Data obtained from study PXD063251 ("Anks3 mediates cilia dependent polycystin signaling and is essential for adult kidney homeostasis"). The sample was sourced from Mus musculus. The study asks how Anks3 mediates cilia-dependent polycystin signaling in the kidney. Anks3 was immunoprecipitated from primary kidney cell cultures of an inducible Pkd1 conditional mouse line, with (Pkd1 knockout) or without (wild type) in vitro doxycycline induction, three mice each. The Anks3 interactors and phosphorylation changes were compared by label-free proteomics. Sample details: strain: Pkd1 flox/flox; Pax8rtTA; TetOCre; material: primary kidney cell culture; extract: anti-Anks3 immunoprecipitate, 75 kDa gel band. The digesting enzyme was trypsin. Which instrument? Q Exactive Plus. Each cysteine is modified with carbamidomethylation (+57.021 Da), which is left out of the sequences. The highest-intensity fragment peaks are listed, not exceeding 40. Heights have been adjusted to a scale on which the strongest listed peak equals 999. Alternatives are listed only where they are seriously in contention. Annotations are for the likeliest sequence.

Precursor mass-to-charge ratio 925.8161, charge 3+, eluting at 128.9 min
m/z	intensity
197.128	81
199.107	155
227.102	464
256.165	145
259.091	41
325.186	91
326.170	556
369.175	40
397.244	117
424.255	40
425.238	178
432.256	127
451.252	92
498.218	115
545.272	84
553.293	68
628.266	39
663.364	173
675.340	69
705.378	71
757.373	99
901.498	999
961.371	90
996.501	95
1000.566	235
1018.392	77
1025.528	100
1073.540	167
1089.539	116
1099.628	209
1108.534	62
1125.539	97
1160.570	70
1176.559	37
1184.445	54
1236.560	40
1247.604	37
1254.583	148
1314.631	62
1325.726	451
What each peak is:
internal-PV: 197.13
internal-EP-CO: 199.11
internal-EP: 227.10
b3: 256.17
internal-EE: 259.09
internal-PVQ: 325.19
internal-EPV: 326.17
internal-PAAE: 369.18
internal-VPVQ: 424.26
internal-VPEV: 425.24
y8++: 451.25
internal-PAAEE: 498.22
y12++: 663.36
y6: 705.38
b8: 757.37
y8: 901.50
b11: 996.50
y9: 1000.57
y10: 1099.63
b12: 1125.54
b13: 1254.58
y12: 1325.73
Interpretation: AALLGSEDPAAEEPVPEVVPVQVETTK 90%
Mods: none | Calculated monoisotopic mass: 2774.4226 Da | Precursor error: +1.4 ppm | Cleavages seen: 10 of 26 | Species: Mus musculus | Order taken from the database: A1-L3, L4-D8, P9-A11, P14-V15, P16-E17, P20-V21, Q22-K27